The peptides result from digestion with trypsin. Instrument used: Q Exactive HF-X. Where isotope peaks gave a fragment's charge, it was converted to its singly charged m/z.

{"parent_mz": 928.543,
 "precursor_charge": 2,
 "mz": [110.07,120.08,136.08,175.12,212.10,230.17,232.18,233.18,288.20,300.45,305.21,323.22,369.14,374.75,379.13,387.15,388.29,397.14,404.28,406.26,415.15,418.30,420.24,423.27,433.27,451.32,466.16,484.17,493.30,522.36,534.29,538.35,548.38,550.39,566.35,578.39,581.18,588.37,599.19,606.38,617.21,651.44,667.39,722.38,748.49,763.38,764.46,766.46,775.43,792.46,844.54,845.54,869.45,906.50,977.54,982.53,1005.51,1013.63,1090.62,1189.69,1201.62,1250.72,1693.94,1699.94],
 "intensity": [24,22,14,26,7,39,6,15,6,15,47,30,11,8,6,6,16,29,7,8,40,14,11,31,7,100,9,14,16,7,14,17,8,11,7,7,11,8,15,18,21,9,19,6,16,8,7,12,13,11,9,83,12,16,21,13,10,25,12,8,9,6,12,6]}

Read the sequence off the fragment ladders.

Precursor m/z 928.543 at 2+ works out to 1855.071 Da neutral mass.

Here is the y series, read from the C-terminus and starting from water plus a proton (19.018):
y1 451.32: +432.30 = K(+304.21)
y2 566.35: +115.03 = D
y3 667.39: +101.04 = T
y4 766.46: +99.07 = V
y(n) 1250.72: +484.26 = an unresolved gap
Step from the last y ion to MH+: 605.36 = an unresolved gap

b ions read from the N-terminal end; the starting point is a proton (1.007):
b1 406.26: +405.25 = T with the terminal +304.21
b2 493.30: +87.04 = S
b3 606.38: +113.08 = L/I
b4 792.46: +186.08 = W
b5 906.50: +114.04 = N
b6 977.54: +71.04 = A
b7 1090.62: +113.08 = L/I
b8 1189.69: +99.07 = V
Beyond the last b ion, up to the whole peptide (MH+, less water): 648.38 = an unresolved gap

The matching peptide is [TMTpro]-TSIWNALVTDK[TMTpro]; 1855.070 Da is its calculated mass. The mass differences alone cannot distinguish L from I.

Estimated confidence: high, 99%
Annotated peaks:
  305.21 tag ion
  406.26 b1
  451.32 y1
  493.30 b2
  566.35 y2
  578.39 a3
  588.37 b3-H2O
  606.38 b3
  667.39 y3
  764.46 a4
  766.46 y4
  792.46 b4
  906.50 b5
  977.54 b6
  1090.62 b7
  1189.69 b8
  1250.72 y8